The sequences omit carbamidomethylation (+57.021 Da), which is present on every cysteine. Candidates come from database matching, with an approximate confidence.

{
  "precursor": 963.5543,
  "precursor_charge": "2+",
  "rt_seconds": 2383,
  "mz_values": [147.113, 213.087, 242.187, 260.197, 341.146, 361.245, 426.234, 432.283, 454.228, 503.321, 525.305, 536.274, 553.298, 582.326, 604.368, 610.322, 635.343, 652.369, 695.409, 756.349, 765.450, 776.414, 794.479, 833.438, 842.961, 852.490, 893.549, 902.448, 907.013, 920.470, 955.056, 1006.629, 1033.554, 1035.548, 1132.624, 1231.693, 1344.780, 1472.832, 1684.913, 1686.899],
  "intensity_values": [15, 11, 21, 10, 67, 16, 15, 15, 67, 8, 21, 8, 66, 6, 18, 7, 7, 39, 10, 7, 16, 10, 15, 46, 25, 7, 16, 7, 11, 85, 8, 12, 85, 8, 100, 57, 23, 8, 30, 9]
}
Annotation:
147.113,y1
260.197,y2
361.245,y3
432.283,y4
503.321,y5
604.368,y6
776.414,y8
833.438,y9
920.470,y10
1033.554,y11
1132.624,y12
1231.693,y13
1344.780,y14
1472.832,y15
1684.913,y17
842.961,y17++
907.013,y18++
242.187,b2
582.326,b5
695.409,b6
794.479,b7
893.549,b8
1006.629,b9
213.087,int. PD
341.146,int. PDQ
454.228,int. PDQL
553.298,int. PDQLV
652.369,int. PDQLVV
Best candidate: LKPDQLVVLSGGDTAATIK, confident, 99%
Mods: none
Formula: C85H148N22O28
Precursor mass error: +5.6 ppm
Explained intensity: 88%
Backbone bonds with an ion: 16 of 18
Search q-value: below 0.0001
Order not fixed by the main ion series: P3-D4, G12-D13

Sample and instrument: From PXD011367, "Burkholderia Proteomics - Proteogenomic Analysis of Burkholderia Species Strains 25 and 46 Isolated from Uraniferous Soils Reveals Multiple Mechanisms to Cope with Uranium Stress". The biological material was derived from Burkholderia sp. H5.7(2011). The sample: strain: SRS-46; genome: SAMN08567954; material: cells; treatment: untreated (no uranium); dose: 0 µM uranium; time: 1 day; medium: 4 M medium with 0.04% yeast extract. Proteolytic enzyme: trypsin. Note that the instrument was Q Exactive.